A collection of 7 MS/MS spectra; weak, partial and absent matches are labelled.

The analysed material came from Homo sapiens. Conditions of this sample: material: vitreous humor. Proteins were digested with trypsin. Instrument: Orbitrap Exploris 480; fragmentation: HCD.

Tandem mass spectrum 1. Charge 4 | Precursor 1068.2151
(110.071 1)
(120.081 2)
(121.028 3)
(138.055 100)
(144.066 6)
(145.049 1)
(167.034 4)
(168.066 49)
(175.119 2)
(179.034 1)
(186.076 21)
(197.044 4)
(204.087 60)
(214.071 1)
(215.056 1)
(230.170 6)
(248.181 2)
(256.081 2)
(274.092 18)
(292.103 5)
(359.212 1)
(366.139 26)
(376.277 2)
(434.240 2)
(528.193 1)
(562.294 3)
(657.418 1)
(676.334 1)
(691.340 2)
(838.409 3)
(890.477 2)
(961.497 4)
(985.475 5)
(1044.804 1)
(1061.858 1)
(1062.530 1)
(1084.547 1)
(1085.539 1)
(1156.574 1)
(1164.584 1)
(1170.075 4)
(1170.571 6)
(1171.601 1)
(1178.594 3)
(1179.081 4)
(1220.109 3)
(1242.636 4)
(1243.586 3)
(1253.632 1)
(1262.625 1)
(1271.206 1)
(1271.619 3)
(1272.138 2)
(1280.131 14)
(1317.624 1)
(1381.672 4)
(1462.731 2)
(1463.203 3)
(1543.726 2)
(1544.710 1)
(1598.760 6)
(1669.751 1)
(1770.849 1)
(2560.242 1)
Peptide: (tmt)-EN(HexNAc4Hex5NeuAc1)LTAPGSDSAVFFEQGTTR (confidence 90%)
Monoisotopic mass: 4268.8316 Da; Explained intensity: 81%; Source protein: Ceruloplasmin (CP, P00450)
Matched peaks:
(110.071 1) ?
(120.081 2) immonium F
(121.028 3) ?
(138.055 100) ox HexNAc fragment
(144.066 6) ox HexNAc fragment
(145.049 1) ?
(167.034 4) ?
(168.066 49) ox HexNAc-2H2O
(175.119 2) y1
(179.034 1) ?
(186.076 21) ox HexNAc-H2O
(197.044 4) ?
(204.087 60) ox HexNAc
(214.071 1) ?
(215.056 1) ?
(230.170 6) intact tag
(248.181 2) ?
(256.081 2) ?
(274.092 18) ox NeuAc-H2O
(292.103 5) ox NeuAc
(359.212 1) b1
(366.139 26) ox HexHexNAc
(376.277 2) ?
(434.240 2) y4
(528.193 1) ox Hex2HexNAc
(562.294 3) y5
(657.418 1) ?
(676.334 1) ?
(691.340 2) y6
(838.409 3) y7
(890.477 2) ?
(961.497 4) ?
(985.475 5) y8
(1044.804 1) ?
(1061.858 1) ?
(1062.530 1) ?
(1084.547 1) y9
(1085.539 1) ?
(1156.574 1) ?
(1164.584 1) ?
(1170.075 4) ?
(1170.571 6) ?
(1171.601 1) ?
(1178.594 3) Y0 2+
(1179.081 4) ?
(1220.109 3) ?
(1242.636 4) ?
(1243.586 3) ?
(1253.632 1) ?
(1262.625 1) ?
(1271.206 1) ?
(1271.619 3) ?
(1272.138 2) ?
(1280.131 14) Y1 2+
(1317.624 1) ?
(1381.672 4) Y2 2+
(1462.731 2) ?
(1463.203 3) ?
(1543.726 2) Y4 2+
(1544.710 1) ?
(1598.760 6) y15
(1669.751 1) y16
(1770.849 1) y17
(2560.242 1) ?

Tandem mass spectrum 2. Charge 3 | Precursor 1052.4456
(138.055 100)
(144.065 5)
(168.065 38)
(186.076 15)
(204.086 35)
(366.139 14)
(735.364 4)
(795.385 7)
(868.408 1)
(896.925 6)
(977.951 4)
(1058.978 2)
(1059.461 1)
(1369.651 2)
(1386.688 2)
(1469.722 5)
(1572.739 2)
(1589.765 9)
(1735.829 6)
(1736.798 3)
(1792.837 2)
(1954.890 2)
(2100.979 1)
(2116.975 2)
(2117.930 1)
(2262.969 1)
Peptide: no reliable match

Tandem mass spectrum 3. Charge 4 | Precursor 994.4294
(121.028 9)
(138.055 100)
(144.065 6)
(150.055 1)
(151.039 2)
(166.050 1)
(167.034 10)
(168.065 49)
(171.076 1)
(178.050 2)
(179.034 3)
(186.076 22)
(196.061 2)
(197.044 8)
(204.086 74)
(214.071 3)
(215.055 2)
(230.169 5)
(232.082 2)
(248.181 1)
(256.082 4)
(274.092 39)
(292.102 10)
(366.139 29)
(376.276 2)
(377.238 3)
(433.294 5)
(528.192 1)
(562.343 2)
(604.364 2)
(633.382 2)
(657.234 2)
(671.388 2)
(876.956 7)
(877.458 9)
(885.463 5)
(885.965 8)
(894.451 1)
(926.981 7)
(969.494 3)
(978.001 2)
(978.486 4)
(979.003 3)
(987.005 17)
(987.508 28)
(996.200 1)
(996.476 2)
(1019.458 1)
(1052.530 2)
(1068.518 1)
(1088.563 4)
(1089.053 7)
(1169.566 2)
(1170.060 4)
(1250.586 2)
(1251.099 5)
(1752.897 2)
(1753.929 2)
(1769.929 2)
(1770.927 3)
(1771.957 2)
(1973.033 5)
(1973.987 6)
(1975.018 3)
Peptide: (tmt)-FLNN(HexNAc4Hex5NeuAc2)GTC(cam)TAEGK(tmt) (confidence 90%)
Monoisotopic mass: 3973.6908 Da; Explained intensity: 79%; Source protein: Complement factor I (CFI, P05156)
Matched peaks:
(121.028 9) ?
(138.055 100) ox HexNAc fragment
(144.065 6) ox HexNAc fragment
(150.055 1) ?
(151.039 2) ?
(166.050 1) ?
(167.034 10) ?
(168.065 49) ox HexNAc-2H2O
(171.076 1) ?
(178.050 2) ?
(179.034 3) ?
(186.076 22) ox HexNAc-H2O
(196.061 2) ?
(197.044 8) ?
(204.086 74) ox HexNAc
(214.071 3) ?
(215.055 2) ?
(230.169 5) intact tag
(232.082 2) ?
(248.181 1) ?
(256.082 4) ?
(274.092 39) ox NeuAc-H2O
(292.102 10) ox NeuAc
(366.139 29) ox HexHexNAc
(376.276 2) y1
(377.238 3) b1
(433.294 5) y2
(528.192 1) ox Hex2HexNAc
(562.343 2) y3
(604.364 2) b3
(633.382 2) y4
(657.234 2) ox HexHexNAcNeuAc
(671.388 2) ?
(876.956 7) ?
(877.458 9) ?
(885.463 5) Y0 2+
(885.965 8) Y0 2+ 13C
(894.451 1) y6
(926.981 7) ?
(969.494 3) ?
(978.001 2) ?
(978.486 4) y7-NH3
(979.003 3) ?
(987.005 17) Y1 2+
(987.508 28) Y1 2+ 13C
(996.200 1) ?
(996.476 2) ?
(1019.458 1) ?
(1052.530 2) y8
(1068.518 1) ?
(1088.563 4) Y2 2+
(1089.053 7) ?
(1169.566 2) Y3 2+
(1170.060 4) Y3 2+ 13C
(1250.586 2) Y4 2+
(1251.099 5) ?
(1752.897 2) ?
(1753.929 2) ?
(1769.929 2) Y0
(1770.927 3) Y0 13C
(1771.957 2) ?
(1973.033 5) Y1
(1973.987 6) ?
(1975.018 3) ?

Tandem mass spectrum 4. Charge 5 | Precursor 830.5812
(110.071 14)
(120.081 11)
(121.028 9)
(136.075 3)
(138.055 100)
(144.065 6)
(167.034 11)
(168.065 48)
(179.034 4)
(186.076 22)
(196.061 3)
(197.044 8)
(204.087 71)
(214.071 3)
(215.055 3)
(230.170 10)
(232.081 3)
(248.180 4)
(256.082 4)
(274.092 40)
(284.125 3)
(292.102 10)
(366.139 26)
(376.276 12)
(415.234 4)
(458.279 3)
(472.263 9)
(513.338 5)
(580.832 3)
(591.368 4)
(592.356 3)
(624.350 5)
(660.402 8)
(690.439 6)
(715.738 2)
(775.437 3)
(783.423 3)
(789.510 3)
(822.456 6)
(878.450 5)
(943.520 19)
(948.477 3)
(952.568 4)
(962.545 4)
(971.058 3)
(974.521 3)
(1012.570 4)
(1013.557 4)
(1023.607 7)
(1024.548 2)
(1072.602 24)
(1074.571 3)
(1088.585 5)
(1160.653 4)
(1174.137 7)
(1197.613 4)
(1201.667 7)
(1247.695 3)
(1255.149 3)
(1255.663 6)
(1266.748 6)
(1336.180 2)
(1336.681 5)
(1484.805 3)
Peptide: (tmt)-NLSMPLLPADFHK(tmt) carrying about 2206 Da of N-glycan of unsettled composition, taking the precursor as the M+2 isotope peak (confidence 90%)
Matched peaks:
(110.071 14) immonium H
(120.081 11) immonium F
(121.028 9) ?
(136.075 3) ?
(138.055 100) ox HexNAc fragment
(144.065 6) ox HexNAc fragment
(167.034 11) ?
(168.065 48) ox HexNAc-2H2O
(179.034 4) ?
(186.076 22) ox HexNAc-H2O
(196.061 3) ?
(197.044 8) ?
(204.087 71) ox HexNAc
(214.071 3) ?
(215.055 3) ?
(230.170 10) intact tag
(232.081 3) ?
(248.180 4) ?
(256.082 4) ?
(274.092 40) ox NeuAc-H2O
(284.125 3) internal PAD
(292.102 10) ox NeuAc
(366.139 26) ox HexHexNAc
(376.276 12) y1
(415.234 4) ?
(458.279 3) ?
(472.263 9) y6 2+
(513.338 5) y2
(580.832 3) ?
(591.368 4) ?
(592.356 3) ?
(624.350 5) ?
(660.402 8) y3
(690.439 6) ?
(715.738 2) ?
(775.437 3) y4
(783.423 3) b12 2+
(789.510 3) ?
(822.456 6) ?
(878.450 5) ?
(943.520 19) y6
(948.477 3) ?
(952.568 4) ?
(962.545 4) ?
(971.058 3) Y0 2+
(974.521 3) ?
(1012.570 4) ?
(1013.557 4) ?
(1023.607 7) ?
(1024.548 2) ?
(1072.602 24) Y1 2+
(1074.571 3) ?
(1088.585 5) ?
(1160.653 4) ?
(1174.137 7) Y2 2+
(1197.613 4) ?
(1201.667 7) ?
(1247.695 3) ?
(1255.149 3) Y3 2+
(1255.663 6) ?
(1266.748 6) y9
(1336.180 2) Y4 2+
(1336.681 5) Y4 2+ 13C
(1484.805 3) y11

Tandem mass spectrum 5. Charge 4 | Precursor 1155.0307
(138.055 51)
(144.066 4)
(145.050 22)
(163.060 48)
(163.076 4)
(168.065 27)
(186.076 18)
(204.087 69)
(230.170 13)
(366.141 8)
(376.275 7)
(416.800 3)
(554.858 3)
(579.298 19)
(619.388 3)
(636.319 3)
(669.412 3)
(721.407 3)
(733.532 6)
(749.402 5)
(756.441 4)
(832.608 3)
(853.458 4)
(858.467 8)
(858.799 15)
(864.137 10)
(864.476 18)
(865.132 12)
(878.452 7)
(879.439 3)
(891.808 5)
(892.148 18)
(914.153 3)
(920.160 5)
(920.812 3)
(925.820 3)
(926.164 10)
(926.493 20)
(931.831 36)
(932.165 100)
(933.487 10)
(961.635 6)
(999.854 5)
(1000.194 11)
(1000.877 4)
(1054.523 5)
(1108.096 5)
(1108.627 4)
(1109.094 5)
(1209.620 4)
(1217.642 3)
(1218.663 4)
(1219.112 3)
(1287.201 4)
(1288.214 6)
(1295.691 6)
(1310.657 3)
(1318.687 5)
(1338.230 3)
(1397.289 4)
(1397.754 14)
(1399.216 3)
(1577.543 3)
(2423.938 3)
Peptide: (tmt)-FSDGLESN(HexNAc2Hex10)SSTQFEVK(tmt)K(tmt) (confidence 90%)
Monoisotopic mass: 4616.0765 Da; Explained intensity: 59%
Matched peaks:
(138.055 51) ox HexNAc fragment
(144.066 4) ox HexNAc fragment
(145.050 22) ?
(163.060 48) ?
(163.076 4) ?
(168.065 27) ox HexNAc-2H2O
(186.076 18) ox HexNAc-H2O
(204.087 69) ox HexNAc
(230.170 13) intact tag
(366.141 8) ox HexHexNAc
(376.275 7) y1
(416.800 3) y3 2+
(554.858 3) y5 2+
(579.298 19) b3
(619.388 3) ?
(636.319 3) b4
(669.412 3) y7 2+
(721.407 3) a5
(733.532 6) y2
(749.402 5) b5
(756.441 4) y9 2+
(832.608 3) y3
(853.458 4) ?
(858.467 8) ?
(858.799 15) ?
(864.137 10) Y0 3+
(864.476 18) Y0 3+ 13C
(865.132 12) ?
(878.452 7) b6
(879.439 3) ?
(891.808 5) ?
(892.148 18) ?
(914.153 3) ?
(920.160 5) ?
(920.812 3) ?
(925.820 3) ?
(926.164 10) ?
(926.493 20) ?
(931.831 36) Y1 3+
(932.165 100) Y1 3+ 13C
(933.487 10) ?
(961.635 6) y4
(999.854 5) ?
(1000.194 11) ?
(1000.877 4) ?
(1054.523 5) ?
(1108.096 5) ?
(1108.627 4) ?
(1109.094 5) ?
(1209.620 4) ?
(1217.642 3) ?
(1218.663 4) ?
(1219.112 3) ?
(1287.201 4) ?
(1288.214 6) ?
(1295.691 6) Y0 2+
(1310.657 3) ?
(1318.687 5) ?
(1338.230 3) ?
(1397.289 4) ?
(1397.754 14) ?
(1399.216 3) ?
(1577.543 3) ?
(2423.938 3) ?

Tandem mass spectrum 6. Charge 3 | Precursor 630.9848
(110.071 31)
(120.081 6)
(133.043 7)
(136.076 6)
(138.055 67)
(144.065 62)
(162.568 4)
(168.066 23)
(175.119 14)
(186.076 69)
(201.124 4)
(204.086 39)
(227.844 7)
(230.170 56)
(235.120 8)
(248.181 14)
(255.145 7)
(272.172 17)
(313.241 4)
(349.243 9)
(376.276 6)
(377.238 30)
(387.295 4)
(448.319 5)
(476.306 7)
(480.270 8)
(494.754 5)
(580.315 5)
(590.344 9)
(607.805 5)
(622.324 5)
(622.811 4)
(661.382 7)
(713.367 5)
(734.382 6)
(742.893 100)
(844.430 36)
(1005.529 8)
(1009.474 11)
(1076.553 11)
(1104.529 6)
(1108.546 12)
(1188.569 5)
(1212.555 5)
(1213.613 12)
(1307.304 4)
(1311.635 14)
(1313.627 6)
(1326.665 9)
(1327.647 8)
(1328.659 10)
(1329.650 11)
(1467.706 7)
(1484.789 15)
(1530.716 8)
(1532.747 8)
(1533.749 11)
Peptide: (tmt)-FVGGAENT(O-HexNAc2)AHPR (confidence 90%)
Monoisotopic mass: 1889.9322 Da; Explained intensity: 77%; Source protein: Insulin-like growth factor-binding protein 5 (IGFBP5, P24593)
Matched peaks:
(110.071 31) immonium H
(120.081 6) immonium F
(133.043 7) ?
(136.076 6) ?
(138.055 67) ox HexNAc fragment
(144.065 62) ox HexNAc fragment
(162.568 4) ?
(168.066 23) ox HexNAc-2H2O
(175.119 14) y1
(186.076 69) ox HexNAc-H2O
(201.124 4) ?
(204.086 39) ox HexNAc
(227.844 7) ?
(230.170 56) intact tag
(235.120 8) internal HP
(248.181 14) ?
(255.145 7) y2-NH3
(272.172 17) y2
(313.241 4) ?
(349.243 9) a1
(376.276 6) ?
(377.238 30) b1
(387.295 4) ?
(448.319 5) a2
(476.306 7) b2
(480.270 8) y4
(494.754 5) ?
(580.315 5) ?
(590.344 9) b4
(607.805 5) ?
(622.324 5) ?
(622.811 4) ?
(661.382 7) b5
(713.367 5) ?
(734.382 6) ?
(742.893 100) Y0 2+
(844.430 36) Y1 2+
(1005.529 8) b8
(1009.474 11) y10
(1076.553 11) b9
(1104.529 6) ?
(1108.546 12) y11
(1188.569 5) ?
(1212.555 5) ?
(1213.613 12) b10
(1307.304 4) ?
(1311.635 14) ?
(1313.627 6) ?
(1326.665 9) ?
(1327.647 8) ?
(1328.659 10) ?
(1329.650 11) ?
(1467.706 7) ?
(1484.789 15) Y0
(1530.716 8) ?
(1532.747 8) ?
(1533.749 11) ?

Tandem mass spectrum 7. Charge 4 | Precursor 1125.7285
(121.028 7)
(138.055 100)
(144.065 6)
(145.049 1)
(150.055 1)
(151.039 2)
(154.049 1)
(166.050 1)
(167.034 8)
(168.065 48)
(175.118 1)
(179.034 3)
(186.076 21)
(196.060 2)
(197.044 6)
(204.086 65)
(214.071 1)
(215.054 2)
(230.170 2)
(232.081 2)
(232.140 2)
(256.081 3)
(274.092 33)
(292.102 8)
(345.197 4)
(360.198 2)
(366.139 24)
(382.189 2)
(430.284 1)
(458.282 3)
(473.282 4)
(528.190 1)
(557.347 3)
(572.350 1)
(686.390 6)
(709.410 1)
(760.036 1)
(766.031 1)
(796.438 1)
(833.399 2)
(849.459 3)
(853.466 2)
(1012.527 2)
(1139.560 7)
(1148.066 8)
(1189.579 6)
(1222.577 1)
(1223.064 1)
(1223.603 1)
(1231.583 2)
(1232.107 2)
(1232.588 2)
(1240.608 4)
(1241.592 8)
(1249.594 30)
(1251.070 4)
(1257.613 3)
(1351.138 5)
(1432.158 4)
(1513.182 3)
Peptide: (tmt)-DIVEYYNDSNGSHVLQGR and an N-glycan of composition HexNAc4Hex5NeuAc2 (+2204.772 Da), position not fixed by the fragments (confidence 90%)
Matched peaks:
(121.028 7) ?
(138.055 100) ox HexNAc fragment
(144.065 6) ox HexNAc fragment
(145.049 1) ?
(150.055 1) ?
(151.039 2) ?
(154.049 1) ?
(166.050 1) ?
(167.034 8) ?
(168.065 48) ox HexNAc-2H2O
(175.118 1) y1
(179.034 3) ?
(186.076 21) ox HexNAc-H2O
(196.060 2) ?
(197.044 6) ?
(204.086 65) ox HexNAc
(214.071 1) ?
(215.054 2) ?
(230.170 2) intact tag
(232.081 2) ?
(232.140 2) y2
(256.081 3) ?
(274.092 33) ox NeuAc-H2O
(292.102 8) ox NeuAc
(345.197 4) b1
(360.198 2) y3
(366.139 24) ox HexHexNAc
(382.189 2) ?
(430.284 1) a2
(458.282 3) b2
(473.282 4) y4
(528.190 1) ox Hex2HexNAc
(557.347 3) b3
(572.350 1) y5
(686.390 6) b4
(709.410 1) y6
(760.036 1) ?
(766.031 1) ?
(796.438 1) y7
(833.399 2) Y1 3+
(849.459 3) b5
(853.466 2) y8
(1012.527 2) b6
(1139.560 7) ?
(1148.066 8) Y0 2+
(1189.579 6) ?
(1222.577 1) ?
(1223.064 1) ?
(1223.603 1) ?
(1231.583 2) ?
(1232.107 2) ?
(1232.588 2) ?
(1240.608 4) ?
(1241.592 8) b8
(1249.594 30) Y1 2+
(1251.070 4) ?
(1257.613 3) ?
(1351.138 5) Y2 2+
(1432.158 4) Y3 2+
(1513.182 3) Y4 2+